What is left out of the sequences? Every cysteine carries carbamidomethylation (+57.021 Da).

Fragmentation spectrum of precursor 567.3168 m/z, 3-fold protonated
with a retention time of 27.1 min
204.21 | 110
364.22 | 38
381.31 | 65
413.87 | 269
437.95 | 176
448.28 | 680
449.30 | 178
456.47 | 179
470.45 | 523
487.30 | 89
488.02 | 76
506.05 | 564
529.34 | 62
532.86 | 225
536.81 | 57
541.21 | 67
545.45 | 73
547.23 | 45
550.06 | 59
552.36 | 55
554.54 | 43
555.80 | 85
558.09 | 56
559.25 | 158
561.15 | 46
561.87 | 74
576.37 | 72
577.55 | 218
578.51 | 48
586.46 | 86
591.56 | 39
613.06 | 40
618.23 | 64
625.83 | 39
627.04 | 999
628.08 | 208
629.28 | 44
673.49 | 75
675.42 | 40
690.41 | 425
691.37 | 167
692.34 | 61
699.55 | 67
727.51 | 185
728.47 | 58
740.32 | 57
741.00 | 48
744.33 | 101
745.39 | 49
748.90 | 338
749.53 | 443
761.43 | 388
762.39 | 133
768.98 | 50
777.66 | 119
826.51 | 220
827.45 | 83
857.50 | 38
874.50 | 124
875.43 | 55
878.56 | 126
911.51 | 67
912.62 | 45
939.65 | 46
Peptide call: VKDADVVVLANQPFGK (confident)
Mods: none | Theoretical neutral mass: 1698.9305 Da | Precursor error: -1.1 ppm | Bond coverage: 11 of 15 | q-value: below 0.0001
Fragment matches:
| m/z | ion |
|---|---|
| 627.04 | b12^2 |
| 448.28 | y4 |
| 506.05 | b10^2 |
| 470.45 | b9^2 |
| 690.41 | y6 |
| 761.43 | y7 |
| 748.90 | b14^2 |
| 413.87 | b8^2 |
| 826.51 | b8 |
| 727.51 | b7 |
| 449.30 | y4 M+1 |
| 437.95 | y8^2 |
| 691.37 | y6 M+1 |
| 559.25 | y5-NH3 |
| 762.39 | y7 M+1 |
| 874.50 | y8 |
| 777.66 | b15^2 |
| 204.21 | y2 |
| 744.33 | y7-NH3 |
| 487.30 | y9^2 |
| 586.46 | y11^2 |
| 827.45 | b8 M+1 |
| 576.37 | y5 |
| 381.31 | y7^2 |
| 529.34 | b5 |
| 728.47 | b7 M+1 |
| 536.81 | y10^2 |
| 875.43 | y8 M+1 |
| 745.39 | y7-NH3 M+1 |
| 939.65 | b9 |
| 675.42 | b13^2 |
| 857.50 | y8-NH3 |
| 364.22 | b7^2 |

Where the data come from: The sample was sourced from Eubacterium limosum. Sample conditions: strain: ATCC 8486; material: cells; medium: defined medium with 50 mM proline betaine; treatment: growth substrate proline betaine. The proteins were cleaved with trypsin. Instrument used: Orbitrap Fusion. Fragment tolerance: 0.5 m/z.